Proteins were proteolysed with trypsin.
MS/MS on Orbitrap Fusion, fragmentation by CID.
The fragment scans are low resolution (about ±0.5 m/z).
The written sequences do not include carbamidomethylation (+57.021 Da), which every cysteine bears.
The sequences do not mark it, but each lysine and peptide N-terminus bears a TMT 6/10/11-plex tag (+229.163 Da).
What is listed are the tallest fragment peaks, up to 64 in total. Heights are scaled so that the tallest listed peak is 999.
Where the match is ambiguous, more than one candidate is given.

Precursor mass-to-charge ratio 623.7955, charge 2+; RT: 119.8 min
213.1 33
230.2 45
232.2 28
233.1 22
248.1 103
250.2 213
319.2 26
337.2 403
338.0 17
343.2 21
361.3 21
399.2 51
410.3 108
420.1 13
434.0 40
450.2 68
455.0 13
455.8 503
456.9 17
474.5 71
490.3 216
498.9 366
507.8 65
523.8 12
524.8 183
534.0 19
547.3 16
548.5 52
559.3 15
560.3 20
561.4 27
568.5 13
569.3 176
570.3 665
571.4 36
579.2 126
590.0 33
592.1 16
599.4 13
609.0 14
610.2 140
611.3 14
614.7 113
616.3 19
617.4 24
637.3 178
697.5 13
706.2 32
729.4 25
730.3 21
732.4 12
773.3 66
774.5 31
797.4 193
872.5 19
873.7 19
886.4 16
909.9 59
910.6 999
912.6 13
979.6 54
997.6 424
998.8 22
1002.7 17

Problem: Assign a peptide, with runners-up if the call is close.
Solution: MLYCISCA, confident

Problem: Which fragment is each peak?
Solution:
b5+: 910.6
b6+: 997.6
y3+: 337.2
y2+: 250.2
b4+: 797.4
b3+: 637.3
y5+: 610.2
p-H2O++: 614.7
b2+: 474.5
y4+: 450.2
y6+: 773.3
b6-H2O+: 979.6
y6+ iso1: 774.5
y2-H2O+: 232.2
y3-H2O+: 319.2
b1+: 361.3
y5+ iso1: 611.3

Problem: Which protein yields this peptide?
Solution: peptidylprolyl isomerase (PAPYR_3419, A0ABQ8UMI2), residues 821 to 828.

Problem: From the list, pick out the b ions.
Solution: b1, b2, b3, b4, b5 and b6.

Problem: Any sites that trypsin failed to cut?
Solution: None were missed.

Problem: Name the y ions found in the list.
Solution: y2, y3, y4, y5 and y6.